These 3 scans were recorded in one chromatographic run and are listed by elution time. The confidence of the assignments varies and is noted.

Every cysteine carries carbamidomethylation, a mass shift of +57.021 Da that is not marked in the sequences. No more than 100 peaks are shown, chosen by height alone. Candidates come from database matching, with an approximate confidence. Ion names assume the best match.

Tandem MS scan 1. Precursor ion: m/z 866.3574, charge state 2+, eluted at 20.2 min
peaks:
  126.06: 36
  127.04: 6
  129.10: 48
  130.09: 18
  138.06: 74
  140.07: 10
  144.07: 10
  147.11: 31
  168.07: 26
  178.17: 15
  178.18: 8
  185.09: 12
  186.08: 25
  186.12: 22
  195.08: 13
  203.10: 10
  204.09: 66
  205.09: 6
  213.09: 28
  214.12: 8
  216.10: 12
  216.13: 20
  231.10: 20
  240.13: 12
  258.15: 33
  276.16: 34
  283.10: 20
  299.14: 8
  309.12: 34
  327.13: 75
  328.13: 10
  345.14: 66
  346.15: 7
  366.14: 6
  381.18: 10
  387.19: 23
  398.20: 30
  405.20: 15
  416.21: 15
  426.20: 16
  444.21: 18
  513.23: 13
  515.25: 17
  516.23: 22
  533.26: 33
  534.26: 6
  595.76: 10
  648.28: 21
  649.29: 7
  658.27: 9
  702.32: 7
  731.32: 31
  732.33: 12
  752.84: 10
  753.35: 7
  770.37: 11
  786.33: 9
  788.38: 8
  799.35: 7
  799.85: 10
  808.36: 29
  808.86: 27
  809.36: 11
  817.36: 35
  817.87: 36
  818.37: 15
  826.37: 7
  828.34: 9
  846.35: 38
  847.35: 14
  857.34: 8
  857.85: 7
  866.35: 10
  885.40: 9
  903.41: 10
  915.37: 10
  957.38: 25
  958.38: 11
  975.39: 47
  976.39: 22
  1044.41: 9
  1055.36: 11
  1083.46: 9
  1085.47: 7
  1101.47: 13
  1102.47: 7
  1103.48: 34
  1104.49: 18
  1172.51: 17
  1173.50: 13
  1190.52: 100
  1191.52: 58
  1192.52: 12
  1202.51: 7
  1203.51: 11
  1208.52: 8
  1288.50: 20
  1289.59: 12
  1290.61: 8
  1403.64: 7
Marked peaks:
147.11 y1
276.16 y2
405.20 y3
533.26 y4
648.28 y5
1288.50 y10
231.10 b2
345.14 b3
444.21 b4
788.38 b7
903.41 b8
129.10 y1-H2O
130.09 y1-NH3
258.15 y2-H2O
387.19 y3-H2O
515.25 y4-H2O
516.23 y4-NH3
731.32 y6-H3PO4
846.35 y7-H3PO4
975.39 y8-H3PO4
1055.36 y8-H2O
1103.48 y9-H3PO4
1190.52 y10-H3PO4
595.76 y10-H3PO4²⁺
1289.59 y11-H3PO4
1403.64 y12-H3PO4
702.32 y12-H3PO4²⁺
752.84 y13-H3PO4²⁺
213.09 b2-H2O
327.13 b3-H2O
426.20 b4-H2O
513.23 b5-H2O
770.37 b7-H2O
885.40 b8-H2O
1101.47 b10-H3PO4
203.10 a2
416.21 a4
817.36 precursor-H3PO4²⁺
857.34 precursor-H2O²⁺
866.35 precursor²⁺
186.12 int. NV-CO
214.12 int. NV
216.10 int. TN
216.13 int. SK
328.13 b3-H2O M+1
346.15 b3 M+1
534.26 y4 M+1
649.29 y5 M+1
732.33 y6-H3PO4 M+1
753.35 y13-H3PO4²⁺ M+1
817.87 precursor-H3PO4²⁺ M+1
818.37 precursor-H3PO4²⁺ M+2
847.35 y7-H3PO4 M+1
857.85 precursor-H2O²⁺ M+1
976.39 y8-H3PO4 M+1
1102.47 b10-H3PO4 M+1
1104.49 y9-H3PO4 M+1
1191.52 y10-H3PO4 M+1
1192.52 y10-H3PO4 M+2
1290.61 y11-H3PO4 M+1
Possible peptides:
1) ETNVSKEDT[+79.9663]DQEEK, high
Precursor neutral mass: 1730.700 Da

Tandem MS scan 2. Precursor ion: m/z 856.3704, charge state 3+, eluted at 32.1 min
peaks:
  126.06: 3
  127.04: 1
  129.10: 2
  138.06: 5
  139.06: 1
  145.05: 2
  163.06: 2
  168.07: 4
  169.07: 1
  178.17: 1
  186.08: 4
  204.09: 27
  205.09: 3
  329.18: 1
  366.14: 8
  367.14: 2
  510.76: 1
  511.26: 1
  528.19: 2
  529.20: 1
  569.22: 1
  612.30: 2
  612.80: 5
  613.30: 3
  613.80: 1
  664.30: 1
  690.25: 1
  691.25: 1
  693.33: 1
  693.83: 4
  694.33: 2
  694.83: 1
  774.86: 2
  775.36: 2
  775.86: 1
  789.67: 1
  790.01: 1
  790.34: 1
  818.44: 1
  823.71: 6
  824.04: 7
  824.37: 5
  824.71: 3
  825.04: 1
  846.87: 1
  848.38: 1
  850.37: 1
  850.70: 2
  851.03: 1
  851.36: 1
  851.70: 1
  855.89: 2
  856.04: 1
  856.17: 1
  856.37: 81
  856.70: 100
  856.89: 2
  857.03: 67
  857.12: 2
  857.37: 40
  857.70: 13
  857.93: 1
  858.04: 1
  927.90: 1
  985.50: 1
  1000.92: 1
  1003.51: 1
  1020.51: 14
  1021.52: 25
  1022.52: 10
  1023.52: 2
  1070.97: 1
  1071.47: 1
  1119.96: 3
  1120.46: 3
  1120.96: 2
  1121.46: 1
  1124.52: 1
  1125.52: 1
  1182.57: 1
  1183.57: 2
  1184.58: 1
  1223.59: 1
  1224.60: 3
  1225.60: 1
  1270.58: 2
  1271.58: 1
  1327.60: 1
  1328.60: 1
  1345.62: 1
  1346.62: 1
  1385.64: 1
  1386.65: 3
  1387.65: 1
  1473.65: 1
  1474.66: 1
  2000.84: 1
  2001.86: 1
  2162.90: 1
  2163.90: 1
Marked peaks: none
Possible peptides: no peptide assigned
Precursor neutral mass: 2566.089 Da

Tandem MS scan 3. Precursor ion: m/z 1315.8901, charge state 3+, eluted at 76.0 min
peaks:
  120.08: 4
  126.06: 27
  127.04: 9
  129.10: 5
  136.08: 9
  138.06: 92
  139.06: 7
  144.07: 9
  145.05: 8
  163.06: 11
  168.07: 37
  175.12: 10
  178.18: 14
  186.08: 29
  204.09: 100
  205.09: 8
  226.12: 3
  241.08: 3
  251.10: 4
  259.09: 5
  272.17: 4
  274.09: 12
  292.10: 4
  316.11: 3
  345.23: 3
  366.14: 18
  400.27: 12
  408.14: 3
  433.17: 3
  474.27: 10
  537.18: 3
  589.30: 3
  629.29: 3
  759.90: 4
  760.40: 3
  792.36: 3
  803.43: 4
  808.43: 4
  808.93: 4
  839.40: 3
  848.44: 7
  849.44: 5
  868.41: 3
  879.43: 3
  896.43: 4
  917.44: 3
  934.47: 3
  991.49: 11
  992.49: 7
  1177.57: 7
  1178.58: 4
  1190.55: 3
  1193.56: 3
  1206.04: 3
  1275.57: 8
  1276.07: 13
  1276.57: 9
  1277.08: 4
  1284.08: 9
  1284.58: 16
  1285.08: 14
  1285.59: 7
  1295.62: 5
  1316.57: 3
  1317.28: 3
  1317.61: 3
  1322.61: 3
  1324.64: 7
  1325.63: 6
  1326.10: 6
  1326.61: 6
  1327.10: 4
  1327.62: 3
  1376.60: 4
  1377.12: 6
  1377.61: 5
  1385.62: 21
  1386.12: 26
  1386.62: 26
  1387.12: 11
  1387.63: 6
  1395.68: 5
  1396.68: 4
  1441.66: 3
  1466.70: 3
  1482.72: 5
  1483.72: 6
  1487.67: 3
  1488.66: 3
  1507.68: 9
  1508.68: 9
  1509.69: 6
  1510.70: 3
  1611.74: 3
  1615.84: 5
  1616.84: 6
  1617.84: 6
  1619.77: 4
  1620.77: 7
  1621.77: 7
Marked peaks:
175.12 y1
272.17 y2
400.27 y3
848.44 y6
1193.56 y9
1322.61 y10
1507.68 y12
1620.77 y13
879.43 y14²⁺
259.09 b2
316.11 b3
1487.67 y25-H2O²⁺
241.08 b2-H2O
120.08 immonium F
136.08 immonium Y
849.44 y6 M+1
1508.68 y12 M+1
1509.69 y12 M+2
1510.70 y12 M+3
1621.77 y13 M+1
Possible peptides:
1) EEGYMLDDSHCVVSDSEAYHLGQEETDWFDKPR via the M+1 peak, fairly high
Precursor neutral mass: 3944.648 Da (M+1 peak)

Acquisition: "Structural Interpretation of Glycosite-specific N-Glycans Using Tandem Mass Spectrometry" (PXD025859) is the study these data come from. The study develops StrucGP, an algorithm for interpreting site-specific N-glycan structures on intact glycopeptides from tandem mass spectra. Intact glycopeptides from mouse brain, Drosophila cells and a mixture of four standard glycoproteins were analysed, using different combinations of desalting and enrichment columns and exoglycosidase digestions (sialidase, fucosidase, hexosaminidase, galactosidase) to validate the structure assignments. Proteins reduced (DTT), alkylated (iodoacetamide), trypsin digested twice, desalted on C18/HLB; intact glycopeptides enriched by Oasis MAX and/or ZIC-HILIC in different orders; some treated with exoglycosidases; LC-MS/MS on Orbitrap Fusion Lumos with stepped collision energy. Experimental condition: organism: Mus musculus; material: brain; treatment: untreated; extract: MAX glycopeptide enrichment. The sample was digested using trypsin. Measured on Orbitrap Fusion Lumos (HCD).